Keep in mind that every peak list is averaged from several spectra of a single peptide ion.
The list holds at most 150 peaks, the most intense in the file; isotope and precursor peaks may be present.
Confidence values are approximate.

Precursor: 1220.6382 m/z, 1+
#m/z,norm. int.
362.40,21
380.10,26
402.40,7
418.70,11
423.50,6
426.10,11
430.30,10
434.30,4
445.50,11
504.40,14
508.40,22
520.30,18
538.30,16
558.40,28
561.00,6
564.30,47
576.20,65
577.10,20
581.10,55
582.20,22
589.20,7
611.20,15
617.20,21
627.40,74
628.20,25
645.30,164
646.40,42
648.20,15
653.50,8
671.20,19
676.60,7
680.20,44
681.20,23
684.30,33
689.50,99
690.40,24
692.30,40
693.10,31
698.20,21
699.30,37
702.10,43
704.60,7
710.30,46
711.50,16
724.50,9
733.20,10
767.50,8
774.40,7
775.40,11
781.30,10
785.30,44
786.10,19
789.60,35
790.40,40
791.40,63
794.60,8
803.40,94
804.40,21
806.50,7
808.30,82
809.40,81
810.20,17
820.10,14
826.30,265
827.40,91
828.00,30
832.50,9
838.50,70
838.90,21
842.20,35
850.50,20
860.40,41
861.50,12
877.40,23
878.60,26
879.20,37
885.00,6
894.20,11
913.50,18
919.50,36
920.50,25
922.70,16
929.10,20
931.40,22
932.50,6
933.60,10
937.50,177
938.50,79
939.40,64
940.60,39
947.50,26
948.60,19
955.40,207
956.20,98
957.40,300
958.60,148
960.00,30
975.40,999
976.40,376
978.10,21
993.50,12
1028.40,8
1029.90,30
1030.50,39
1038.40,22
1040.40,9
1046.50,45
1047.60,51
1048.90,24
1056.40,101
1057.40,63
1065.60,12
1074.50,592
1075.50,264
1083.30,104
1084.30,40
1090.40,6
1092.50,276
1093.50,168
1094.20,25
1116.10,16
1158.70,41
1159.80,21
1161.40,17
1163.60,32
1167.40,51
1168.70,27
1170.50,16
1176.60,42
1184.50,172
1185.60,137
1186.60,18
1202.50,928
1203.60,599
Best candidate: HKEHLGTGDVK [0.99]
Mods: none
Chemical formula: C52H85N17O17
Calculated mass: 1219.6309 Da
Intensity explained: 54%
Taxon: Escherichia coli
Order taken from the database: H1-K2, H4-L5, G6-T7, G8-D9
Peak assignments:
b5: 645.30
b5 isotope: 646.40
b7: 803.40
b7 isotope: 804.40
y8-18: 808.30
y8: 826.30
y8 isotope: 827.40
y9-18: 937.50
y9-18 isotope: 938.50
y9: 955.40
b9-18: 957.40
b9-18 isotope: 958.60
b9: 975.40
b9 isotope: 976.40
b10-18: 1056.40
b10-18 isotope: 1057.40
b10: 1074.50
b10 isotope: 1075.50
parent-18: 1202.50

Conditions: The biological material was derived from Escherichia coli. These are CID spectra. Expect fragment mass errors of up to 0.5 m/z.